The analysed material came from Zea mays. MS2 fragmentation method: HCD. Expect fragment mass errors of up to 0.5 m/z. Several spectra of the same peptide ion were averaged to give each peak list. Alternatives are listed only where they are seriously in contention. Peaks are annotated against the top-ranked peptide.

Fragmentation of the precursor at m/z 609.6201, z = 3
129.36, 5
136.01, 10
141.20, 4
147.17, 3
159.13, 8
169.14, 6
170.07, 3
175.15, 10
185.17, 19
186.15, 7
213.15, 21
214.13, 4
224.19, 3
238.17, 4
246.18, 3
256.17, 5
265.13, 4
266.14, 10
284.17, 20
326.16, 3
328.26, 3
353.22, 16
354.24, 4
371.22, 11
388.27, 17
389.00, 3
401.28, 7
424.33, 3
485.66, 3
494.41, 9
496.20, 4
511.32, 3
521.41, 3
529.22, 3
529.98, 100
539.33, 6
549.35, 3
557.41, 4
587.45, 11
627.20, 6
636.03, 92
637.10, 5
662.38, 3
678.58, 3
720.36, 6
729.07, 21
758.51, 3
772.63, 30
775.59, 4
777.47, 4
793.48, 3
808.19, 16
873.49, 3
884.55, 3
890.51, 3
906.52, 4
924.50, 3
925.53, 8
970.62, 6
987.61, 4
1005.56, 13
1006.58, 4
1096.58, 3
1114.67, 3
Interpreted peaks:
  159.13 imm W
  175.15 y1
  185.17 a2
  213.15 b2
  256.17 a3
  266.14 b3-H2O
  284.17 b3
  353.22 b4-H2O
  354.24 b4-H2O M+1
  371.22 b4
  388.27 y6++
  401.28 y3
  494.41 y8++
  529.98 y9++
  587.45 y10++
  636.03 y11++ or b12++
  729.07 y12++
  772.63 y13++
  775.59 y6
  808.19 y14++
  873.49 y7-NH3
  890.51 y7
  987.61 y8
Interpretation: DPASWPDAPDAFRPER
Estimated confidence: confident
Intensity explained: 72%
Organism: Zea mays
Order not fixed by the main ion series: D1-P2, W5-P6, A11-R13, P14-E15